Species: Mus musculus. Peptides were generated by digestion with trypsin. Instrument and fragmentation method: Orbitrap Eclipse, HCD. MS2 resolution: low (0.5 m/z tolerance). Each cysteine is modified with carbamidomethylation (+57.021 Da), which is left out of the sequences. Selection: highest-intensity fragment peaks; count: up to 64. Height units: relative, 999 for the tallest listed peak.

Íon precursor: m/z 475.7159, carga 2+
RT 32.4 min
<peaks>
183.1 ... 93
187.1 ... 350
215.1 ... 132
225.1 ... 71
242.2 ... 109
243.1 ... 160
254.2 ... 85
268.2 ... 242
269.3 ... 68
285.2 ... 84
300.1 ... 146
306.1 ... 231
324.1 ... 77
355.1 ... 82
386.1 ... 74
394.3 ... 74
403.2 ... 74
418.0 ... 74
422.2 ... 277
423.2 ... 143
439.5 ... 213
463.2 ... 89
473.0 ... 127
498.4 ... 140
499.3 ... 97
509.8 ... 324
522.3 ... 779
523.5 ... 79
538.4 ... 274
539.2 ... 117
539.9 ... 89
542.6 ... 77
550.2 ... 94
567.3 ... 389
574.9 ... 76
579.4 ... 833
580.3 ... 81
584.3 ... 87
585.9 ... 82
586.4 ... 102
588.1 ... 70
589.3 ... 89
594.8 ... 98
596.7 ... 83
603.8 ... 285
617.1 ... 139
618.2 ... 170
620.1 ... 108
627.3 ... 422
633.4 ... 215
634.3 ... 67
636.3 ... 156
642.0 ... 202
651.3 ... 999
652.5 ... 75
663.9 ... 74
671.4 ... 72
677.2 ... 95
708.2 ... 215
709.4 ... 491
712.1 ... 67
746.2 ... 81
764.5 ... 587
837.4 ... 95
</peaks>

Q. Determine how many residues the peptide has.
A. 8 amino acid residues.

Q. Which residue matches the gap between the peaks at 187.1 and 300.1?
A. The residue matching the gap of 113.0 is leucine or isoleucine (L/I), residue mass 113.1.

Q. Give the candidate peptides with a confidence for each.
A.
1) DALESEMR	99%

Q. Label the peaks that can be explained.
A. 306.1 (y2) | 522.3 (y4) | 651.3 (y5) | 764.5 (y6) | 187.1 (b2) | 300.1 (b3) | 627.3 (b6-H2O) | 652.5 (y5 M+1)

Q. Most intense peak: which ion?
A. The annotation at m/z 651.3 is y5, which stands for the last 5 residues (ESEMR), charge 1+.

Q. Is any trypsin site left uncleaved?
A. No missed cleavages.

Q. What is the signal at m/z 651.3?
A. The signal at m/z 651.3 corresponds to y5, namely the last 5 residues (ESEMR), charge 1+.